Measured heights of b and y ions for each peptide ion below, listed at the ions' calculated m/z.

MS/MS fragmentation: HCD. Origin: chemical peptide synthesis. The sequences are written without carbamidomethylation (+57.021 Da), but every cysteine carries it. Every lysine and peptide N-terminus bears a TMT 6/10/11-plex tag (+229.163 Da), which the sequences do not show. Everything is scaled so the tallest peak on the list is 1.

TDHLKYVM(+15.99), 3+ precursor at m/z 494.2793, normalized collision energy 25
(166.053,0.390) "y1"
(265.122,0.288) "y2"
(292.156,0.305) "b3^2"
(348.698,0.186) "b4^2"
(428.185,0.237) "y3"
(446.245,0.169) "b2"
(449.767,0.102) "y5^2"
(518.297,0.051) "y6^2"
(527.326,1.000) "b5^2"
(583.304,0.322) "b3"
(608.858,0.678) "b6^2"
(658.392,0.458) "b7^2"
(785.443,0.169) "y4"
(898.527,0.051) "y5"

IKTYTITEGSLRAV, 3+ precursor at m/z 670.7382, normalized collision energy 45
(118.086,0.180) "y1"
(189.123,0.180) "y2"
(343.254,0.610) "b1"
(350.760,0.450) "b2^2"
(401.284,0.470) "b3^2"
(458.309,0.130) "y4"
(482.815,0.590) "b4^2"
(533.339,1.000) "b5^2"
(589.881,0.530) "b6^2"
(602.362,0.820) "y6"
(640.405,0.290) "b7^2"
(700.512,0.260) "b2"
(704.926,0.080) "b8^2"
(731.405,0.210) "y7"
(733.437,0.270) "b9^2"
(776.953,0.110) "b10^2"
(832.452,0.460) "y8"
(834.480,0.160) "y13^2"
(945.536,0.180) "y9"
(1209.647,0.110) "y11"
(1310.695,0.120) "y12"

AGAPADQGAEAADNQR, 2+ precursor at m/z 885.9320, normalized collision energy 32
(175.119,0.110) "y1"
(301.207,0.200) "b1"
(303.178,0.030) "y2"
(358.229,0.180) "b2"
(417.220,0.640) "y3"
(429.266,0.730) "b3"
(526.319,0.030) "b4"
(532.247,0.060) "y4"
(597.356,0.150) "b5"
(603.284,0.040) "y5"
(671.803,0.090) "y13^2"
(674.322,0.170) "y6"
(712.383,1.000) "b6"
(803.364,0.040) "y7"
(840.441,0.110) "b7"
(874.401,0.030) "y8"
(897.463,0.030) "b8"
(931.423,0.110) "y9"
(968.500,0.050) "b9"
(1059.481,0.940) "y10"
(1097.542,0.110) "b10"
(1168.580,0.050) "b11"
(1174.508,0.220) "y11"
(1239.617,0.060) "b12"
(1245.545,0.060) "y12"
(1342.598,0.420) "y13"
(1354.644,0.250) "b13"
(1413.635,0.040) "y14"
(1468.687,0.020) "b14"
(1470.657,0.130) "y15"
(1596.745,0.040) "b15"

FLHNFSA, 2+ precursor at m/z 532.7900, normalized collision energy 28
(177.087,0.020) "y2"
(324.155,0.020) "y3"
(371.216,1.000) "b4^2"
(377.239,0.020) "b1"
(438.198,0.010) "y4"
(444.750,0.420) "b5^2"
(488.266,0.250) "b6^2"
(490.323,0.100) "b2"
(627.382,0.170) "b3"
(741.424,0.050) "b4"

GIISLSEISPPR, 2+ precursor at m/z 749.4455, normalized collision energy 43
(175.119,0.395) "y1"
(272.172,0.145) "y2"
(287.192,1.000) "b1"
(369.224,0.724) "y3"
(400.276,1.000) "b2"
(456.257,0.250) "y4"
(513.360,0.566) "b3"
(569.341,0.368) "y5"
(600.392,0.605) "b4"
(698.383,0.053) "y6"
(713.476,0.316) "b5"
(785.415,0.132) "y7"
(800.508,0.316) "b6"
(898.499,0.079) "y8"
(929.551,0.513) "b7"
(985.531,0.250) "y9"
(1042.635,0.105) "b8"
(1098.615,0.158) "y10"
(1129.667,0.066) "b9"
(1211.699,0.039) "y11"

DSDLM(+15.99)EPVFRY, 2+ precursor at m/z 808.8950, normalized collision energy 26
(345.197,0.260) "b1"
(432.229,0.090) "b2"
(485.251,0.050) "y3"
(547.256,1.000) "b3"
(660.340,0.130) "b4"
(681.372,0.870) "y5"
(718.358,0.430) "b10^2"
(807.376,0.150) "b5"
(810.414,0.090) "y6"
(936.418,0.700) "b6"
(1070.534,0.620) "y8"
(1132.539,0.170) "b8"
(1185.561,0.050) "y9"
(1272.593,0.230) "y10"
(1279.608,0.070) "b9"

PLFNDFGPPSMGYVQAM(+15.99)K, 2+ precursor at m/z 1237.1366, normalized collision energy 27
(376.276,0.200) "y1"
(816.445,1.000) "b5"
(963.514,0.400) "b6"
(1020.535,0.600) "b7"
(1453.738,0.200) "y11"

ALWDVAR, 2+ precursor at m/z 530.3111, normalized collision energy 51
(175.119,1.000) "y1"
(246.156,0.130) "y2"
(301.207,0.730) "b1"
(345.224,0.440) "y3"
(414.291,0.430) "b2"
(460.251,0.050) "y4"
(600.371,0.070) "b3"
(646.331,0.020) "y5"
(715.398,0.330) "b4"
(759.415,0.010) "y6"

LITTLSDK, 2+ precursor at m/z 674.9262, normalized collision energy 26
(343.254,0.610) "b1"
(376.276,1.000) "y1"
(456.338,0.540) "b2"
(491.303,0.100) "y2"
(557.386,0.200) "b3"
(578.335,0.290) "y3"
(658.434,0.180) "b4"
(691.419,0.170) "y4"
(771.518,0.180) "b5"
(792.466,0.190) "y5"
(858.550,0.070) "b6"
(893.514,0.460) "y6"
(973.577,0.480) "b7"
(1006.598,0.360) "y7"

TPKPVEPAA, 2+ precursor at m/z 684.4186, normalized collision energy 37
(161.092,0.070) "y2"
(258.145,0.350) "y3"
(331.218,0.440) "b1"
(387.187,0.030) "y4"
(441.794,0.020) "b4^2"
(491.328,0.280) "b5^2"
(519.313,0.010) "y8^2"
(555.850,1.000) "b6^2"
(583.309,0.060) "y6"
(604.376,0.150) "b7^2"
(639.895,0.160) "b8^2"
(785.529,0.070) "b3"
(940.567,0.010) "y7"
(981.650,0.030) "b5"
(1037.619,0.140) "y8"
(1110.692,0.080) "b6"

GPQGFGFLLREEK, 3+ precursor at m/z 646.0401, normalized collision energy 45
(253.163,0.100) "y2^2"
(287.192,0.440) "b1"
(376.276,0.540) "y1"
(384.244,0.040) "b2"
(505.318,0.290) "y2"
(512.303,0.240) "b3"
(569.324,0.590) "b4"
(634.361,0.380) "y3"
(651.880,0.050) "b10^2"
(684.398,0.030) "y9^2"
(712.909,0.050) "y10^2"
(716.393,0.240) "b5"
(773.414,1.000) "b6"
(825.464,0.080) "y12^2"
(920.483,0.400) "b7"
(1033.567,0.150) "b8"
(1146.651,0.080) "b9"
(1220.720,0.080) "y8"
(1552.869,0.070) "y11"